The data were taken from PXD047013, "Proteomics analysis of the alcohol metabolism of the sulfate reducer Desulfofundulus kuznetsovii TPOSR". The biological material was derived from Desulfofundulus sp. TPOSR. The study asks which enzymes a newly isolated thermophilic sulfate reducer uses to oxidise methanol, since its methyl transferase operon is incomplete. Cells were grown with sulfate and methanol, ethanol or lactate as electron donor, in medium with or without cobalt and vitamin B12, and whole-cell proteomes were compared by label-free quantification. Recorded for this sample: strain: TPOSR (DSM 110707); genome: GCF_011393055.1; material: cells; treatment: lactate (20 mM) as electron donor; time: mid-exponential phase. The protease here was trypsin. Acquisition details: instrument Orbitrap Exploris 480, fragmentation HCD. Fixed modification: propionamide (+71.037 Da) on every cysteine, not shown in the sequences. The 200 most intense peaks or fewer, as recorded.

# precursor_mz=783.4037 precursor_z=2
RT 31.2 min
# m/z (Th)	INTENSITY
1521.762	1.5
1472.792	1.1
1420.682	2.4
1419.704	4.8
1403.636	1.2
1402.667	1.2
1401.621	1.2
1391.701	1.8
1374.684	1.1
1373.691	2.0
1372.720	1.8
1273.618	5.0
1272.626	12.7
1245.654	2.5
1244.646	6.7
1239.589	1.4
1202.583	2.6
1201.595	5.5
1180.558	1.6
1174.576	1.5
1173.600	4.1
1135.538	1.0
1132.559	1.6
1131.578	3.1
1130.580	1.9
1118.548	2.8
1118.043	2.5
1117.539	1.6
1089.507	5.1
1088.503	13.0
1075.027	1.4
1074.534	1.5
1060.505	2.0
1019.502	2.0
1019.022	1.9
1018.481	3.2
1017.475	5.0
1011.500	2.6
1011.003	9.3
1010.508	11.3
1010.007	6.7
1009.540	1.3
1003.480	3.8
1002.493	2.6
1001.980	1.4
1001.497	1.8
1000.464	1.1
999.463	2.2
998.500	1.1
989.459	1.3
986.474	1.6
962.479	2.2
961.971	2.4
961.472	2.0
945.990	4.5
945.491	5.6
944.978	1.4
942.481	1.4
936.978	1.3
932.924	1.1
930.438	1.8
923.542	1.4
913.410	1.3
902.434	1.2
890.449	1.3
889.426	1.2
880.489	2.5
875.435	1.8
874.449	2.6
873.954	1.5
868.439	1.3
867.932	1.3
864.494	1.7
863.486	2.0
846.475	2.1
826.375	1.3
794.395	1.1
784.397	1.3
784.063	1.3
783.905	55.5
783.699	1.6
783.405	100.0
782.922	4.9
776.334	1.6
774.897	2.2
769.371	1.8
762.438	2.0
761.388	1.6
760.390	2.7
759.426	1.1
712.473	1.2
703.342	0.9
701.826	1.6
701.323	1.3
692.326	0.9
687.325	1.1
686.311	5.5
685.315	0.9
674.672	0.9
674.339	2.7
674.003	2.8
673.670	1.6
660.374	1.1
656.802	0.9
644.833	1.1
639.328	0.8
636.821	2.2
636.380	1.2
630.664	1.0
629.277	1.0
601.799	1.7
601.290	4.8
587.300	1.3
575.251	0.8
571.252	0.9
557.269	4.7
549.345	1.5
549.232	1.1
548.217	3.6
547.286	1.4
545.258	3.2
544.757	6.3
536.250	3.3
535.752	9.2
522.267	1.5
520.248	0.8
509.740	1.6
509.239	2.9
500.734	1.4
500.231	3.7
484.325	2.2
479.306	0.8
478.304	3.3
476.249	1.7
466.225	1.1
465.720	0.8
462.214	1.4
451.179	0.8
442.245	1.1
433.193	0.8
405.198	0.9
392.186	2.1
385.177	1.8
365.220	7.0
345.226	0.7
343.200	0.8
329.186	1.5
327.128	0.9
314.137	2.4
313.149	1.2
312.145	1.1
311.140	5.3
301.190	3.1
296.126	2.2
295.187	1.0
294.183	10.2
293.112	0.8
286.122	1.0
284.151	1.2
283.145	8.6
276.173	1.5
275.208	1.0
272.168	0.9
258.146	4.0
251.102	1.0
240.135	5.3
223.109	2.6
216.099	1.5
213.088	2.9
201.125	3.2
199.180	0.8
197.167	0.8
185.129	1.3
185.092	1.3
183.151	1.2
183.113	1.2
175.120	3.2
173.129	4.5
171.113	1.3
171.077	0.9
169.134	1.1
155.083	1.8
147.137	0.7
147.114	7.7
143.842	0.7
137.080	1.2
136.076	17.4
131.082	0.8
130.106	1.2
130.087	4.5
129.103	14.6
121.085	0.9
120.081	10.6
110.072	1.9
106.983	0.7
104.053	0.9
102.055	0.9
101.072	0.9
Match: VARDDEPFSALAFK (prob. 99%)
Elemental formula: C71H108N18O22 | Calculated mass: 1564.7886 Da | Mass error: +2.7 ppm | Explained intensity: 55% | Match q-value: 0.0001
Labelled peaks:
147.114: y1
294.183: y2
365.220: y3
478.304: y4
549.345: y5
636.380: y6
880.489: y8
1009.540: y9
1239.589: y11
171.113: b2
442.245: b4
557.269: b5
686.311: b6
392.186: b7^2
930.438: b8
465.720: b8^2
1017.475: b9
509.239: b9^2
1088.503: b10
544.757: b10^2
1201.595: b11
601.290: b11^2
1272.626: b12
636.821: b12^2
1419.704: b13
129.103: y1-H2O
130.087: y1-NH3
276.173: y2-H2O
863.486: y8-NH3
913.410: b8-NH3
999.463: b9-H2O
500.231: b9-H2O^2
535.752: b10-H2O^2
1402.667: b13-NH3
701.826: b13-NH3^2
1060.505: a10
1173.600: a11
1391.701: a13
774.897: p-NH3^2
783.405: p^2
343.200: int SALA
102.055: imm(E)
120.081: imm(F)
121.085: imm(F) M+1
130.106: y1-H2O M+1
295.187: y2 M+1
479.306: y4 M+1
500.734: b9-H2O^2 M+1
509.740: b9^2 M+1
536.250: b10-H2O^2 M+1
545.258: b10^2 M+1
783.905: p^2 M+1
864.494: y8-NH3 M+1
1000.464: b9-H2O M+1
1018.481: b9 M+1
1089.507: b10 M+1
1273.618: b12 M+1